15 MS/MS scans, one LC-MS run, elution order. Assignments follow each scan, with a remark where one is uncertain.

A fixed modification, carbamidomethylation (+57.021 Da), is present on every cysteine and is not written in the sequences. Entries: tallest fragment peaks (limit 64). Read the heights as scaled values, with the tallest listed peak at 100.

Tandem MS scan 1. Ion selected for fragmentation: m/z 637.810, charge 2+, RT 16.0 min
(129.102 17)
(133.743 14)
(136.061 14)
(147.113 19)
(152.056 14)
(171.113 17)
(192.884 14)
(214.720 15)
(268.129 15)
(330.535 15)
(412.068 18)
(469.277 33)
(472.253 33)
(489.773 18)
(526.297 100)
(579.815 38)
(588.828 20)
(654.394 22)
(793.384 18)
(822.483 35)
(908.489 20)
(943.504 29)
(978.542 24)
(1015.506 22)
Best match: PTSS[+79.9663]PAKGPPQK
Conf.: likely
Could also be: PTS[+79.9663]SPAKGPPQK - unlikely
Peak labels (top candidate):
y_1-H2O	129.102
y_1	147.113
a_2	171.113
b_3-H2O	268.129
y_4	469.277
y_10-H3PO4(2+)	489.773
y_5	526.297
prec-H3PO4(2+)	588.828
y_6	654.394
y_8	822.483
y_10-H3PO4	978.542

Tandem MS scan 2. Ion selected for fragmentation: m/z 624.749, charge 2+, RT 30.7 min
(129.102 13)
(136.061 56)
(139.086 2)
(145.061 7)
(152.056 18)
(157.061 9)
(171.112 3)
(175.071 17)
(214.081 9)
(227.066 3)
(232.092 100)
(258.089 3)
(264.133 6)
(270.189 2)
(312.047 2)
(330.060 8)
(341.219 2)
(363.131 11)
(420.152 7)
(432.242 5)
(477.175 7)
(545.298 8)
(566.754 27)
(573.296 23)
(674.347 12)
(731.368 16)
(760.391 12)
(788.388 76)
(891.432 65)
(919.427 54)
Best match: RLSSETGGMGSS[+79.9663]
Conf.: likely
Could also be: RLSSETGGMGS[+79.9663]S - unlikely
Peak labels (top candidate):
int GS	145.061
y_2-H3PO4	175.071
y_3-H3PO4	232.092
b_2	270.189
y_4-H3PO4	363.131
y_5-H3PO4	420.152
y_6-H3PO4	477.175
b_5	573.296
b_6	674.347
b_7	731.368
a_8	760.391
b_8	788.388
a_9	891.432
b_9	919.427

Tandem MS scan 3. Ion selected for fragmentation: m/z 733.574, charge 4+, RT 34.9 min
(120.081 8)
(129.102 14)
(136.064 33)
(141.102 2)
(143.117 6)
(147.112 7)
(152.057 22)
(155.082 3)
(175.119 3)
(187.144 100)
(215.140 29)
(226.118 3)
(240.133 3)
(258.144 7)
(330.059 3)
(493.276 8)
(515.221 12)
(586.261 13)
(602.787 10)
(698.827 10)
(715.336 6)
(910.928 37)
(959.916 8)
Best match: TLEASSTEGHPGAPS[+79.9663]PQHTDQTEAFQK
Conf.: possible
Peak labels:
Imm-F	120.081
y_1-H2O	129.102
y_1	147.112
int PG	155.082
a_2	187.144
b_2	215.140
int PQ	226.118
y_2-NH3	258.144
y_4	493.276
y_10(2+)	602.787
y_12(2+)	715.336
y_17-H3PO4(2+)	910.928
y_17(2+)	959.916

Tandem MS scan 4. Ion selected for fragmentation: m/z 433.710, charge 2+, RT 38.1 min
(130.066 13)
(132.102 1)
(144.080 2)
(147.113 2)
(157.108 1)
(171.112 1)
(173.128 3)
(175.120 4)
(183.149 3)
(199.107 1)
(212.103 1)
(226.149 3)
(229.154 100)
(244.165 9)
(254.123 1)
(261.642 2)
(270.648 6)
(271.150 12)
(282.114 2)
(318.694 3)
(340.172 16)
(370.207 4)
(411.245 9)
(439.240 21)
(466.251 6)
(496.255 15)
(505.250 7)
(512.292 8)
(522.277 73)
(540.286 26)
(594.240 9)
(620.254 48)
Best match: RNS[+79.9663]VTPL
Conf.: confident
Peak labels:
y_1	132.102
int TP-CO	171.112
int TP	199.107
y_2	229.154
b_2-NH3	254.123
b_5-H3PO4(2+)	270.648
b_2	271.150
b_3-H3PO4	340.172
b_4-H3PO4	439.240
b_5-H3PO4	540.286
b_5-H2O	620.254

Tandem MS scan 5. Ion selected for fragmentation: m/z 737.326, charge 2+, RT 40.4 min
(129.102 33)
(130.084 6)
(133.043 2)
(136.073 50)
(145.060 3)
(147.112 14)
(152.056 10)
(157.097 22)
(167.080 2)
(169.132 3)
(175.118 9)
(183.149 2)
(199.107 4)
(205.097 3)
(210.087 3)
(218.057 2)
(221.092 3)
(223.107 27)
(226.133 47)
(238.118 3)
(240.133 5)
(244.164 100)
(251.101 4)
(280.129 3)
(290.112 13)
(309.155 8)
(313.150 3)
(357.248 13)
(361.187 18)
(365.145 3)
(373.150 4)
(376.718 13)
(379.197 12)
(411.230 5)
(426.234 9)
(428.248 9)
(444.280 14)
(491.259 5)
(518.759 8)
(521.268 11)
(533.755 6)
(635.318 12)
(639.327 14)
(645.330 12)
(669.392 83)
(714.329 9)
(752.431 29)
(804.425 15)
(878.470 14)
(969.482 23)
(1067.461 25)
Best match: VGSYGCT[+79.9663]PQSLPK
Conf.: confident
Peak labels:
a_2	129.102
Imm-C(cam)	133.043
Imm-Y	136.073
int GS	145.060
y_1	147.112
b_2	157.097
int GC	218.057
int YG	221.092
int SY-CO	223.107
y_2	244.164
int SY	251.101
int PQS	313.150
y_3	357.248
int GSYG	365.145
y_7-H3PO4(2+)	376.718
int PQSL	426.234
y_4	444.280
y_6	669.392
y_7-H3PO4	752.431
y_9-H3PO4	969.482
y_9	1067.461

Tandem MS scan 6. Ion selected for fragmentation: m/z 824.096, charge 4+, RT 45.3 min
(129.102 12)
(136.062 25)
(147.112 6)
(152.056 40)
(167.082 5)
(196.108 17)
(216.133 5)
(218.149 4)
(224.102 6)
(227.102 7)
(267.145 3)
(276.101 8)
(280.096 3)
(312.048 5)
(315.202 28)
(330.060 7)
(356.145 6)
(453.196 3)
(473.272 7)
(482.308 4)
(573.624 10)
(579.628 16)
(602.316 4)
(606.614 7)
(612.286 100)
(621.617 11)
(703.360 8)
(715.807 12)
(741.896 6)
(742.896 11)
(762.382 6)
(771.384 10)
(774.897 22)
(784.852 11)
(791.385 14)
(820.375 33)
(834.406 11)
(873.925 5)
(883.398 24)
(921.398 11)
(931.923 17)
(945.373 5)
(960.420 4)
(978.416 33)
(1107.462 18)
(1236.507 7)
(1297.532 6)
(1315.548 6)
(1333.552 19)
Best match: KSS[+79.9663]FNVSDVARPEAAGS[+79.9663]PPEEGGCTEGTPAK isolated at M+1
Conf.: possible
Could also be: KSSFNVS[+79.9663]DVARPEAAGS[+79.9663]PPEEGGCTEGTPAK isolated at M+1 - unlikely; KS[+79.9663]SFNVSDVARPEAAGS[+79.9663]PPEEGGCTEGTPAK isolated at M+1 - unlikely
Peak labels (top candidate):
y_1-H2O	129.102
y_1	147.112
b_2	216.133
y_2	218.149
y_3	315.202
int PEE	356.145
int PPEE	453.196
y_5	473.272
y_6	602.316
y_7	703.360
b_15-H3PO4(2+)	771.384
b_14(2+)	784.852
b_15(2+)	820.375
b_17-H3PO4(2+)	883.398
b_18-H3PO4(2+)	931.923
b_8	945.373
y_13-NH3	1315.548

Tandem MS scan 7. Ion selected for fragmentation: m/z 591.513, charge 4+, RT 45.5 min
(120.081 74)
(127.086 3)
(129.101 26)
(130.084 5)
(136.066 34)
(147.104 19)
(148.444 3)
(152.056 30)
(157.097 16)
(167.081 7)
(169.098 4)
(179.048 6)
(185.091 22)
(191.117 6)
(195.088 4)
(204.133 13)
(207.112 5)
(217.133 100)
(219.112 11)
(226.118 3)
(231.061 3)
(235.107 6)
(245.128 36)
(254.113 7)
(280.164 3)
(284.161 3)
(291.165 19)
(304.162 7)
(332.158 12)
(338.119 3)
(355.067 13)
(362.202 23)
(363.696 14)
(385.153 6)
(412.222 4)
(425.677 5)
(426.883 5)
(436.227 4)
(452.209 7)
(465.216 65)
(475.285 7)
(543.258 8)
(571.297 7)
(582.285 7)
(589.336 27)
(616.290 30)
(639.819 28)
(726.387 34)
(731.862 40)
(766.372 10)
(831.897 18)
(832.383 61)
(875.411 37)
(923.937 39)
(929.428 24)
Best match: PFSSPSMS[+79.9663]PSHGMNIHNLASGK
Conf.: confident
Peak labels:
Imm-F	120.081
y_1-H2O	129.101
y_1-NH3	130.084
int SP-CO	157.097
int SP-H2O	167.081
int SP	185.091
int HG	195.088
y_2	204.133
int FS-CO	207.112
a_2	217.133
int FS	235.107
b_2	245.128
y_3	291.165
a_3	304.162
b_3	332.158
y_4	362.202
y_7(2+)	363.696
y_12(3+)	426.883
int HNLA	436.227
y_5	475.285
y_12(2+)	639.819
y_7	726.387
y_14(2+)	731.862
y_15-H3PO4(2+)	766.372
y_16-H3PO4(2+)	831.897
y_17-H3PO4(2+)	875.411
y_18-H3PO4(2+)	923.937

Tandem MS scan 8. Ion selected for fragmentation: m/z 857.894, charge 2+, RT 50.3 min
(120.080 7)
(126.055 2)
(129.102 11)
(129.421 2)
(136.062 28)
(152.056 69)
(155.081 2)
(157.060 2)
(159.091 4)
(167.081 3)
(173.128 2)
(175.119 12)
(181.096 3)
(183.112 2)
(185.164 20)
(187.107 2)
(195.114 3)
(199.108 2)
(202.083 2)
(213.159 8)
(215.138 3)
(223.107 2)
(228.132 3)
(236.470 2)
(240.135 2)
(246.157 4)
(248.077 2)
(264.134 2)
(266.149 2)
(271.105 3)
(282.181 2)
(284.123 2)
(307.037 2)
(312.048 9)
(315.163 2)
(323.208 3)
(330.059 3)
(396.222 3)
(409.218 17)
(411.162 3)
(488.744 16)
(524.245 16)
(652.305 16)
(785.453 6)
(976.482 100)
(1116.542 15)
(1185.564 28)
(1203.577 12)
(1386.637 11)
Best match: VLGGSSS[+79.9663]APNLQDYAR
Conf.: probable
Peak labels:
y_1	175.119
a_2	185.164
int GGS	202.083
b_2	213.159
int NL	228.132
y_2	246.157
int LGGS	315.163
b_5-H2O	396.222
y_3	409.218
y_8(2+)	488.744
y_4	524.245
y_5	652.305
y_8	976.482
y_10-H3PO4	1116.542
y_11-H3PO4	1203.577

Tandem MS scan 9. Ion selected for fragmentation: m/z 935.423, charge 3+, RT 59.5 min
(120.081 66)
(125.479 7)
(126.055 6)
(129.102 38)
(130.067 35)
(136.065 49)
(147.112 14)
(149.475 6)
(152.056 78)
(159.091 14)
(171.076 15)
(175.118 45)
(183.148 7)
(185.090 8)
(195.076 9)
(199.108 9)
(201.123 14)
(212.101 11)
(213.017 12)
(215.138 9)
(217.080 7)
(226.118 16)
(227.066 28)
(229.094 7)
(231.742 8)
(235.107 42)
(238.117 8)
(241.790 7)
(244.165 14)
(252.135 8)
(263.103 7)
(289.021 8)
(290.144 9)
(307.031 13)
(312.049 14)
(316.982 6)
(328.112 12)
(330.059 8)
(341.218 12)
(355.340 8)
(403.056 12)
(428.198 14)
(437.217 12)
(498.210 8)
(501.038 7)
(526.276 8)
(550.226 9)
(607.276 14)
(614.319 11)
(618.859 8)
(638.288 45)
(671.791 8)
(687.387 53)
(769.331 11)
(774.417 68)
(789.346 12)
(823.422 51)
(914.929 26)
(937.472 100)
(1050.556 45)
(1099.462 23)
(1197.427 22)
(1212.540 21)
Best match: KLENEGS[+79.9663]DEDIETDVLYSPQMALK
Conf.: probable
Peak labels:
y_1-H2O	129.102
y_1	147.112
b_8-H3PO4(2+)	428.198
b_10-H3PO4(2+)	550.226
b_5	614.319
y_6	687.387
y_7	774.417
y_8	937.472
y_9	1050.556
b_10-H3PO4	1099.462
b_10	1197.427
b_11-H3PO4	1212.540

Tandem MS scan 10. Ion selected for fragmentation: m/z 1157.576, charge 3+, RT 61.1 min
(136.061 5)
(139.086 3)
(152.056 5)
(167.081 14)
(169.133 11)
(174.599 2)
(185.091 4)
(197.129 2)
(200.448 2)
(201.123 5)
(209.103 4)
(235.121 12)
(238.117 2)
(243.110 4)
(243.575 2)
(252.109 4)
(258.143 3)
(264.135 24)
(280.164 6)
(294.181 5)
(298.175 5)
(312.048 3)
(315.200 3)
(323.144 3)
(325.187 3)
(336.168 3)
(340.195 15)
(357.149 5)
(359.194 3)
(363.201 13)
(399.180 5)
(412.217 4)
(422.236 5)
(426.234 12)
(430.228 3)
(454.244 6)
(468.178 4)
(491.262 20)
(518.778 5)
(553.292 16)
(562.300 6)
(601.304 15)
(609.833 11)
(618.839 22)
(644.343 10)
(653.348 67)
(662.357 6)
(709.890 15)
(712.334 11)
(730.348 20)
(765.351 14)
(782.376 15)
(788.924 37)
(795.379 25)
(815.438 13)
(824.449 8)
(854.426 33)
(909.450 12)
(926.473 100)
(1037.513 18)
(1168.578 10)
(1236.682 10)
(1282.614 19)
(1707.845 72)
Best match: S[+79.9663]PPVQPHTPVTISLGTAPSLQNNQPVEFNHAI
Conf.: probable
Peak labels:
b_2-H3PO4	167.081
int PV-CO	169.133
int PS	185.091
int PV	197.129
int VT	201.123
int HA	209.103
int PH	235.121
int QN	243.110
int NH	252.109
int SLG	258.143
b_3-H3PO4	264.135
int TPV-H2O	280.164
int PPV	294.181
int TPV	298.175
int NHA	323.144
int PVQ	325.187
int PHT	336.168
y_3	340.195
int QNN	357.149
int SLGT	359.194
b_4-H3PO4	363.201
int FNH	399.180
int PPVQ	422.236
int PSLQ	426.234
y_4	454.244
b_5-H3PO4	491.262
b_11-H3PO4(2+)	562.300
y_5	601.304
b_12-H3PO4(2+)	618.839
b_13-H3PO4(2+)	662.357
y_6-H2O	712.334
y_6	730.348
y_15(2+)	854.426
y_8-NH3	909.450
y_8	926.473
y_9-NH3	1037.513
y_10	1168.578
b_12-H3PO4	1236.682
y_11	1282.614
y_15	1707.845

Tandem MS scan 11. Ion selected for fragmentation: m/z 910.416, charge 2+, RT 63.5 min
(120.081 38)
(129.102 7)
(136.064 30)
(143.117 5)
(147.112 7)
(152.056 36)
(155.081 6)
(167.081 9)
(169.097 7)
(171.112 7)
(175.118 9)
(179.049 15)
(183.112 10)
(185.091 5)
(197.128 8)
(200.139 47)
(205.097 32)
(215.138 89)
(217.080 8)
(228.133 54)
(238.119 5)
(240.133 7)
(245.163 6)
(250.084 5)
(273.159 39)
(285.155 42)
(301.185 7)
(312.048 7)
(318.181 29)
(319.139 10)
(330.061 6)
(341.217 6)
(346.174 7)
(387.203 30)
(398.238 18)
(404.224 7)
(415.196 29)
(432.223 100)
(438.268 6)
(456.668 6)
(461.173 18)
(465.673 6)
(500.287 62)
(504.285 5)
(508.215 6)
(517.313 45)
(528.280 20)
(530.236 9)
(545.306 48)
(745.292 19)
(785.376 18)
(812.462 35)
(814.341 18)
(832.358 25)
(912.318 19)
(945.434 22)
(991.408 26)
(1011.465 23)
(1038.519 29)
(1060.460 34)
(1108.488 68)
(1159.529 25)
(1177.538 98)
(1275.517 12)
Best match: FGINIPS[+79.9663]PEHSNTIDV
Conf.: probable
Peak labels:
Imm-F	120.081
b_2	205.097
int GIN	285.155
b_3	318.181
int INI	341.217
int GINI	398.238
b_4-NH3	415.196
b_4	432.223
int INIP	438.268
a_5	517.313
b_5-NH3	528.280
b_5	545.306
y_7	785.376
y_9	1011.465
y_11-H3PO4	1177.538
y_11	1275.517

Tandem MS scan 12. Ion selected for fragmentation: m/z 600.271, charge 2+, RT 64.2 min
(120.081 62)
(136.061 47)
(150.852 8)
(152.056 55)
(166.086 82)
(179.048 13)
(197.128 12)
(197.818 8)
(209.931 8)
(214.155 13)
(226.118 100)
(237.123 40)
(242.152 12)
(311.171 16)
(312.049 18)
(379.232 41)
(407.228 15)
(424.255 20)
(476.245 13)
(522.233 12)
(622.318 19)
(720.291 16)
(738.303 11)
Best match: QIS[+79.9663]ISEPQAF
Conf.: probable
Could also be: QISIS[+79.9663]EPQAF - unlikely
Peak labels (top candidate):
Imm-F	120.081
y_1	166.086
a_2	214.155
int PQ	226.118
y_2	237.123
b_2	242.152
b_3-H3PO4	311.171
b_4-H3PO4	424.255
b_4	522.233
b_6-H2O	720.291
b_6	738.303

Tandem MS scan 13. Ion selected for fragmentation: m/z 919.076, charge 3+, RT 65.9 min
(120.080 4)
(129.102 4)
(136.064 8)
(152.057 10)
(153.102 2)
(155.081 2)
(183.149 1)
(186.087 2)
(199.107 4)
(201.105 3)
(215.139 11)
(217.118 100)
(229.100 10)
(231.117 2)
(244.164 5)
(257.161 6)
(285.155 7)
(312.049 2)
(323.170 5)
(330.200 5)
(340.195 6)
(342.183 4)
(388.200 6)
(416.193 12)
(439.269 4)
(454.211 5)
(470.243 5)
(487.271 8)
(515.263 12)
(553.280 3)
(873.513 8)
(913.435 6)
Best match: AGGVMVMPEGADTVSRPS[+79.9663]PDYPMLPT
Conf.: possible
Could also be: AGGVMVMPEGADTVS[+79.9663]RPSPDYPMLPT - unlikely; AGGVMVMPEGADTVSRPSPDY[+79.9663]PMLPT - unlikely
Peak labels (top candidate):
b_3	186.087
y_2-H2O	199.107
int MP-CO	201.105
y_2	217.118
int MP	229.100
int VM	231.117
a_4	257.161
b_4	285.155
y_3	330.200
int PML	342.183
a_5	388.200
b_5	416.193
a_6	487.271
b_6	515.263

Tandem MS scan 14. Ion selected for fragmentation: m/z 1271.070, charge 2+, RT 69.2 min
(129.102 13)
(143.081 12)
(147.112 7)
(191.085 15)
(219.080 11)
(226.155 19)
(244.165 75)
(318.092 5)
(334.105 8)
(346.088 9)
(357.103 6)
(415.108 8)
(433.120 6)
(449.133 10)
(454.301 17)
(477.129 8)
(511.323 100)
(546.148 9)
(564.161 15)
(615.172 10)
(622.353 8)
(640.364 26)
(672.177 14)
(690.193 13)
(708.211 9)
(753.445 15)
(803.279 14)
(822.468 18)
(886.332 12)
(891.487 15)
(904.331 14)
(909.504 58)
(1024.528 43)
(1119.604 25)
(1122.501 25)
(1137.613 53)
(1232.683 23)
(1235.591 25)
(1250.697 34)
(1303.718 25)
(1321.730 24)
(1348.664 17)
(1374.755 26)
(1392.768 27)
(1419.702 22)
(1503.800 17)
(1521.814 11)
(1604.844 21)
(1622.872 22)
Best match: SMDDDSGLTEAALLDSS[+79.9663]LEGPLPK
Conf.: probable
Could also be: SMDDDSGLTEAALLDS[+79.9663]SLEGPLPK - unlikely
Peak labels (top candidate):
y_1-H2O	129.102
int AA	143.081
y_1	147.112
a_2	191.085
b_2	219.080
y_2-H2O	226.155
y_2	244.165
int DDS	318.092
b_3	334.105
int DDD	346.088
int DDDS	433.120
b_4	449.133
y_4	454.301
int MDDD	477.129
y_5	511.323
b_5-H2O	546.148
b_5	564.161
y_6-H2O	622.353
y_6	640.364
b_7-H2O	690.193
b_7	708.211
y_7	753.445
b_8-H2O	803.279
y_8-H3PO4	822.468
b_9-H2O	904.331
y_9-H3PO4	909.504
y_10-H3PO4	1024.528
y_10	1122.501
y_11-H3PO4	1137.613
y_11	1235.591
y_12-H3PO4	1250.697
y_13-H3PO4	1321.730
y_12	1348.664
y_14-H3PO4	1392.768
y_13	1419.702
y_15-H3PO4	1521.814
y_16-H3PO4	1622.872

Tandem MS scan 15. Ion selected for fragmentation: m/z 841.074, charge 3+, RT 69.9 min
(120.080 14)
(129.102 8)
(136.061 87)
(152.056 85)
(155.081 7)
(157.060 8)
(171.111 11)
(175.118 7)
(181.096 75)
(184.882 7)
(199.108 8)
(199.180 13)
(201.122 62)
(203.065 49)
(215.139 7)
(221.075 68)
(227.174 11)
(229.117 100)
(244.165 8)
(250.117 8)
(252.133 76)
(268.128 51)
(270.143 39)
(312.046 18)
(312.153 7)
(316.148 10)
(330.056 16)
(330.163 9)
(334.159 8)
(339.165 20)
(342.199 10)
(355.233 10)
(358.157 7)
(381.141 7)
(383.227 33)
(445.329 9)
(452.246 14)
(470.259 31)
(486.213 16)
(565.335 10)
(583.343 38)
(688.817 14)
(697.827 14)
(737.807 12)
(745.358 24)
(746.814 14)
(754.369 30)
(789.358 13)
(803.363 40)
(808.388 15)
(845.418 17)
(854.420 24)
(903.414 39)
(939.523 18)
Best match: VEEAS[+79.9663]PGRPSSVDTLLSPTALIDS
Conf.: probable
Peak labels:
a_2	201.122
y_2-H2O	203.065
y_2	221.075
b_2	229.117
int PTA-H2O	252.133
int PTA	270.143
y_3-H2O	316.148
a_3	330.163
y_3	334.159
int LID	342.199
b_3	358.157
int PTAL	383.227
int PSSVD	486.213
b_14-H3PO4(2+)	697.827
b_14-H2O(2+)	737.807
b_14(2+)	746.814
b_15-H3PO4(2+)	754.369
b_15(2+)	803.363
b_8-H3PO4	808.388
b_17-H3PO4(2+)	854.420
b_17(2+)	903.414

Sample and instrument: Biological source: Homo sapiens. Recorded for this sample: material: cancer cell line. Peptides were produced with trypsin as the protease. Spectra from Q Exactive Plus.